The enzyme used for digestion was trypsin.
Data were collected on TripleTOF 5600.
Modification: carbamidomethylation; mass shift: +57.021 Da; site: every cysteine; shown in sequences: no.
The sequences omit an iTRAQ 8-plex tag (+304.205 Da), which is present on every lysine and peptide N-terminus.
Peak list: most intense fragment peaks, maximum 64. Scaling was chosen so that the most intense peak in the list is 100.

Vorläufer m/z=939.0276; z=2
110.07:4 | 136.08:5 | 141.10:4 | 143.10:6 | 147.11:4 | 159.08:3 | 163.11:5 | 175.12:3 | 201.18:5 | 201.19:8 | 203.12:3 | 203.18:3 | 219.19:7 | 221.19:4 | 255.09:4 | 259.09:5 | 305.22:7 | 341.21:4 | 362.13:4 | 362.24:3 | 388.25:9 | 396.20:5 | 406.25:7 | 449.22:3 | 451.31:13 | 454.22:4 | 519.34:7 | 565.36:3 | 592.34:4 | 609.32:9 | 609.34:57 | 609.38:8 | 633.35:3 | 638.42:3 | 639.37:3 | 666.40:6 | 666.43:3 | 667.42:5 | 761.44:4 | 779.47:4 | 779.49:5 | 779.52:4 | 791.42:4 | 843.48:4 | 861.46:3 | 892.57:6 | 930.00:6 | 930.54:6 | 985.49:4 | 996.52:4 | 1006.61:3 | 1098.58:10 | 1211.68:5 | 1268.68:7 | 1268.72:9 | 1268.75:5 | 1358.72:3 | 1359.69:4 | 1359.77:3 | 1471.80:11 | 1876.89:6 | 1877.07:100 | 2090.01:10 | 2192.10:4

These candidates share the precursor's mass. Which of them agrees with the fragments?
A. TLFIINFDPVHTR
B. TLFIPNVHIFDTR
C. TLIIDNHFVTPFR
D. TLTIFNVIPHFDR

(A)
A count of matched b and y ions gives 12 for A, 7 for B, 4 for C and 4 for D.

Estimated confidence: 99%
Marked peaks:
* 110.07 = immonium H
* 175.12 = y1
* 396.20 = y3-NH3
* 519.34 = b2
* 609.34 = y5
* 638.42 = a3
* 779.49 = b4
* 843.48 = b12-NH3++
* 892.57 = b5
* 985.49 = y8
* 1006.61 = b6
* 1098.58 = y9
* 1211.68 = y10
* 1268.72 = b8
* 1358.72 = y11
* 1471.80 = y12